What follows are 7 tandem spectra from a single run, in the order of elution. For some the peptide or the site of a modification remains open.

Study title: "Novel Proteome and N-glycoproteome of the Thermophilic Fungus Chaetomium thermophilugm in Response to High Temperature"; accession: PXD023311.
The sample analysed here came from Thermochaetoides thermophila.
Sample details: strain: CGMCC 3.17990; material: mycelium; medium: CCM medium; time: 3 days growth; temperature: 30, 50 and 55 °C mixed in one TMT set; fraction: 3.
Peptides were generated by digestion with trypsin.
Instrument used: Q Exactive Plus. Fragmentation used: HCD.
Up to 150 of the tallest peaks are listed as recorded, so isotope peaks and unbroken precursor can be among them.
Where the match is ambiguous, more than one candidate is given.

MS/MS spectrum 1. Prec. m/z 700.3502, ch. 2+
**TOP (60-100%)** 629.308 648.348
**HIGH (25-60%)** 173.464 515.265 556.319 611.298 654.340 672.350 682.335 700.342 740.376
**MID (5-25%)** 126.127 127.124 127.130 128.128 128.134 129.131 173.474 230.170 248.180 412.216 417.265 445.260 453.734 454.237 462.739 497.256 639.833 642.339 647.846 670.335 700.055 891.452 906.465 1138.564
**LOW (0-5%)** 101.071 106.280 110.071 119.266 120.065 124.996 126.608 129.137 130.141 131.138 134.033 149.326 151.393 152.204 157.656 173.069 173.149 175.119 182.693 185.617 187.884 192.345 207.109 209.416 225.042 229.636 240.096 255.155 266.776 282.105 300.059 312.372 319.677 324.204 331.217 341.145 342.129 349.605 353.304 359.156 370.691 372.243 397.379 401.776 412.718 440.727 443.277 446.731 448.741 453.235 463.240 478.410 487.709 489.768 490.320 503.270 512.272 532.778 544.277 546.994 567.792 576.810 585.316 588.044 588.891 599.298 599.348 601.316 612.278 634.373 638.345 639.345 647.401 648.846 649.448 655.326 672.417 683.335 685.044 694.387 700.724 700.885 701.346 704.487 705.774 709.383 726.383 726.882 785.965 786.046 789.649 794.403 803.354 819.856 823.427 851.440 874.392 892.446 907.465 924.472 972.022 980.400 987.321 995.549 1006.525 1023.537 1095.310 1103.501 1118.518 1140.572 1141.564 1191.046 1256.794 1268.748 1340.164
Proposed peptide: not identified
Precursor neutral mass: 1398.686 Da

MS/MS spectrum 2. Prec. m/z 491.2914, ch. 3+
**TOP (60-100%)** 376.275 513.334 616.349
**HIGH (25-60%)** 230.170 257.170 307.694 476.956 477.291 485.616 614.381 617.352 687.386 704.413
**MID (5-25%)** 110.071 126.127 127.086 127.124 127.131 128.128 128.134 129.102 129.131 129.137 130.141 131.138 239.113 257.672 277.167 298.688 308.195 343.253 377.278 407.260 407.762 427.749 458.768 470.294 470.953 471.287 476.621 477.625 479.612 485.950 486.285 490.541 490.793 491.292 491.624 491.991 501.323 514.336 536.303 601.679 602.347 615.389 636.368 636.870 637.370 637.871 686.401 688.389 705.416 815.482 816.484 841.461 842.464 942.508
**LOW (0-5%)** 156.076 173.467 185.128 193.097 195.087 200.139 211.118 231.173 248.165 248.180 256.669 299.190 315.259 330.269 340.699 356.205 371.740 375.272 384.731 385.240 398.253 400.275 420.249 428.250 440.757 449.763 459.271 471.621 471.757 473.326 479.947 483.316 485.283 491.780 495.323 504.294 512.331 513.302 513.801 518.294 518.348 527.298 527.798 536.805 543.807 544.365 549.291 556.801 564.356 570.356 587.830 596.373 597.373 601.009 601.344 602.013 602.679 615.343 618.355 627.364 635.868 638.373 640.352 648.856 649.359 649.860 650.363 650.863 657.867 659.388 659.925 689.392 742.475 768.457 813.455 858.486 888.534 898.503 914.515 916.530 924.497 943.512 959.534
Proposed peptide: no reliable match
Precursor neutral mass: 1470.852 Da

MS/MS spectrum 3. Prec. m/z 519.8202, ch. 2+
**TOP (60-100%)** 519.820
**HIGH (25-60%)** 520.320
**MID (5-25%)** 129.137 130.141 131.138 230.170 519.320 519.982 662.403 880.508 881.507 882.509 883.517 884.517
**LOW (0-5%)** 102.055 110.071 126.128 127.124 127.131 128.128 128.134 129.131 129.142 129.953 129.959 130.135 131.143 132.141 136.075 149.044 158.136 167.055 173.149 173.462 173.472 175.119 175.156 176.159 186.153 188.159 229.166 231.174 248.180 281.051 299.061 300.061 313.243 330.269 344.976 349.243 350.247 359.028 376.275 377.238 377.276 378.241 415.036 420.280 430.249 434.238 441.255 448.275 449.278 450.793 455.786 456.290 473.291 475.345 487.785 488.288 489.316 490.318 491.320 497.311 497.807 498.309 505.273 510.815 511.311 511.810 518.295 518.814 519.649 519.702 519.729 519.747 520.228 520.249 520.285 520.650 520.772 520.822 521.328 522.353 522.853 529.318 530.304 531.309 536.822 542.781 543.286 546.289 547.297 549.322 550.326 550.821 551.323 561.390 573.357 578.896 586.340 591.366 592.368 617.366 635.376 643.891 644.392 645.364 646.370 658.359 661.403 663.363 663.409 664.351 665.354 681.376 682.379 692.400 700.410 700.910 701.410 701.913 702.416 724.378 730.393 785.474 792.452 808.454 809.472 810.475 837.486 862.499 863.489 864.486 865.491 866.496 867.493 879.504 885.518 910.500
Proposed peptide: no confident match
Precursor neutral mass: 1037.626 Da

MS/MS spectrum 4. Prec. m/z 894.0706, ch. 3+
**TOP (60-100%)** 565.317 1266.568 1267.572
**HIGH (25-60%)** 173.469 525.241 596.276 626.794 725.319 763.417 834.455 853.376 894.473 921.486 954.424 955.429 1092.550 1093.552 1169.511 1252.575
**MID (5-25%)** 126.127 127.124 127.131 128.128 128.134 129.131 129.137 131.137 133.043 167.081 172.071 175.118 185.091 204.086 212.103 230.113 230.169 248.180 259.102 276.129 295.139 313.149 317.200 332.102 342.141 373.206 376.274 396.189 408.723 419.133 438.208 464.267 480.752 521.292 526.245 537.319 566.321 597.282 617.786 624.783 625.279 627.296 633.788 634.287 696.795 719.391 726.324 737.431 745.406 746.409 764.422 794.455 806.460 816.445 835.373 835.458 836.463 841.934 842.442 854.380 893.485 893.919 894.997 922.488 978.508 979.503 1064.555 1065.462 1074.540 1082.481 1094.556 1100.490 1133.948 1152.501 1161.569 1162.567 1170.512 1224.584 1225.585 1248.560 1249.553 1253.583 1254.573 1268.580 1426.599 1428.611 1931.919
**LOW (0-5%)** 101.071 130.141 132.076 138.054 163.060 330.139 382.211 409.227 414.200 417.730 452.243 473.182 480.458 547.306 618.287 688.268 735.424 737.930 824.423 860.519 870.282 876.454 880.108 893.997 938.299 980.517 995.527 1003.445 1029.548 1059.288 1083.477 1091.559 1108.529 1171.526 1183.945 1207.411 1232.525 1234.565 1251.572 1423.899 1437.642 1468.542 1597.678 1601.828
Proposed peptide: not identified
Precursor neutral mass: 2679.190 Da

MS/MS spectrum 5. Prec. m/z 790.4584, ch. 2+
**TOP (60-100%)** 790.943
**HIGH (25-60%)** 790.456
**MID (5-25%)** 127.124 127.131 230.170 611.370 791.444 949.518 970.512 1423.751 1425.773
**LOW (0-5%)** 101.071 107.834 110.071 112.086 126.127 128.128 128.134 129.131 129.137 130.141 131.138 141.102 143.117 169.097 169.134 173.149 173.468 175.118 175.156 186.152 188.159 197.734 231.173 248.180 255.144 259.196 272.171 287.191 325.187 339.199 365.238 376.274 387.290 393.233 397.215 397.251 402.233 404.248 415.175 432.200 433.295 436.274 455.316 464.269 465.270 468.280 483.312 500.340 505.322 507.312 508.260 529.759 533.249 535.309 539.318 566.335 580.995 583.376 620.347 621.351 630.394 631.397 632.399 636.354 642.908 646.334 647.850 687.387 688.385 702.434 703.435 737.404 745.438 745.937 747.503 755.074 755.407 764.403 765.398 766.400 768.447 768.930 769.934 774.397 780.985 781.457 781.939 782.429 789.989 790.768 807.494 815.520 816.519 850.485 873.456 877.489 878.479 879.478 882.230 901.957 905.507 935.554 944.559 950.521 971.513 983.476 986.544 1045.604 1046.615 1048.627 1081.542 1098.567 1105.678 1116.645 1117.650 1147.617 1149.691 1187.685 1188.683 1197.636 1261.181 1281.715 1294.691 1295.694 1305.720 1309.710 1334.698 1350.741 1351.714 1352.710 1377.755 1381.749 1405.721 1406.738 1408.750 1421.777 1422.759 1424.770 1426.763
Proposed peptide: no peptide assigned
Precursor neutral mass: 1578.902 Da
Seems to contain ions of: (tmt)-GPVQPVQITC(cam)PR, 2+, precursor 790.94. Ions: 175.118 = y1 | 272.171 = y2 | 432.200 = y3 | 483.312 = b3 | 533.249 = y4 | 611.370 = b4 | 646.334 = y5 | 774.397 = y6 | 807.494 = b6 | 873.456 = y7 | 935.554 = b7 | 970.512 = y8 | 1098.567 = y9 | 1197.636 = y10 | 1294.691 = y11 | 1309.710 = b10

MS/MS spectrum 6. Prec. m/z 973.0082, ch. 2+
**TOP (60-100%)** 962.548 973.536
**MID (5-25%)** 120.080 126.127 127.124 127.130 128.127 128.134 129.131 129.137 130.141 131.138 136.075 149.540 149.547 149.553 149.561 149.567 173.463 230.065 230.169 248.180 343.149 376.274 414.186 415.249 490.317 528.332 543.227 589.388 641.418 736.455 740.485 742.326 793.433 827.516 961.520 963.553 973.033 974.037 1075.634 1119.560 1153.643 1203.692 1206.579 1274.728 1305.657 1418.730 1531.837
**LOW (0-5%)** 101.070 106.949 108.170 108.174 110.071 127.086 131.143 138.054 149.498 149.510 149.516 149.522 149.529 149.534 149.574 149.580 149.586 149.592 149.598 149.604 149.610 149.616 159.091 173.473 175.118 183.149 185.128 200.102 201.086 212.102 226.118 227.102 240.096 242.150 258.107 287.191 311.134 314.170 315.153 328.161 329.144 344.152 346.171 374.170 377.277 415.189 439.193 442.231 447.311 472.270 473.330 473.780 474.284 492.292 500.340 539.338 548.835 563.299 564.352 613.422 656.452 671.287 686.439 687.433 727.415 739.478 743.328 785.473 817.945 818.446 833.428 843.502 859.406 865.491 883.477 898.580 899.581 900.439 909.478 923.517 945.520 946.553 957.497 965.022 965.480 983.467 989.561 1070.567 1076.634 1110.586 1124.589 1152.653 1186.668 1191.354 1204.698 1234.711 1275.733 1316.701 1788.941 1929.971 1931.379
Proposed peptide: unknown
Precursor neutral mass: 1944.002 Da
Seems to contain ions of: (tmt)-GQILVSPNDYWGVIR, 2+, precursor 973.54. Ions: 175.118 = y1 | 415.249 = b2 | 528.332 = b3 | 641.418 = b4 | 740.485 = b5 | 793.433 = y6 | 827.516 = b6 | 1119.560 = y9 | 1153.643 = b9 | 1305.657 = y11 | 1316.701 = b10 | 1531.837 = y13

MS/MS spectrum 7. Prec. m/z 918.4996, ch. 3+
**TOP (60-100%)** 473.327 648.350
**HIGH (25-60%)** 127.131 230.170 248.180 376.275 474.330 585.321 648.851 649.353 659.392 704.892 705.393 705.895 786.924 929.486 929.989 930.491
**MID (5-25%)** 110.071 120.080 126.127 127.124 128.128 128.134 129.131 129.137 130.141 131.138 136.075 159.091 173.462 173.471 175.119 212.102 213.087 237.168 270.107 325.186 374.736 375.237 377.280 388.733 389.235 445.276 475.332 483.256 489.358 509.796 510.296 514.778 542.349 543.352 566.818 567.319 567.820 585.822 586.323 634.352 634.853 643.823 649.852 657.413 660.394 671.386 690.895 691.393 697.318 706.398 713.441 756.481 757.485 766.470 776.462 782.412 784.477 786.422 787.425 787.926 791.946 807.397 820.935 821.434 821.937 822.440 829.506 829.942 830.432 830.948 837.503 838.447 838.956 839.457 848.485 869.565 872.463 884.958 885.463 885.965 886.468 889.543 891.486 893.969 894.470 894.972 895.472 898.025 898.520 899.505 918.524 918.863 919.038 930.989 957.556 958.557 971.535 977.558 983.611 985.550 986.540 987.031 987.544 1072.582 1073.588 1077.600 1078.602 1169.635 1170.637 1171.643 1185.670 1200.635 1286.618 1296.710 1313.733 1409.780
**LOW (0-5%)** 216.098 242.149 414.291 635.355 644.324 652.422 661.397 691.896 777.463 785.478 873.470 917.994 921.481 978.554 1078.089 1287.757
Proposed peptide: (tmt)-LGGSLVINM(ox)GTVDDDALANYIK(tmt) [0.90]
Explained intensity: 17% | Precursor neutral mass: 2752.477 Da | Residues the ladder does not order: L1-L5, M9-L17
Ion assignments: 376.275 = y1 | 489.358 = y2 | 652.422 = y3 | 766.470 = y4 | 837.503 = y5 | 657.413 = b5 | 756.481 = b6 | 869.565 = b7 | 983.611 = b8 | 136.075 = immonium Y | 230.170 = tag ion | 126.127 = tag reporter | 127.124 = tag reporter | 127.131 = tag reporter | 128.128 = tag reporter | 128.134 = tag reporter | 129.131 = tag reporter | 129.137 = tag reporter | 130.141 = tag reporter | 131.138 = tag reporter | 377.280 = y1 M+1 | 757.485 = b6 M+1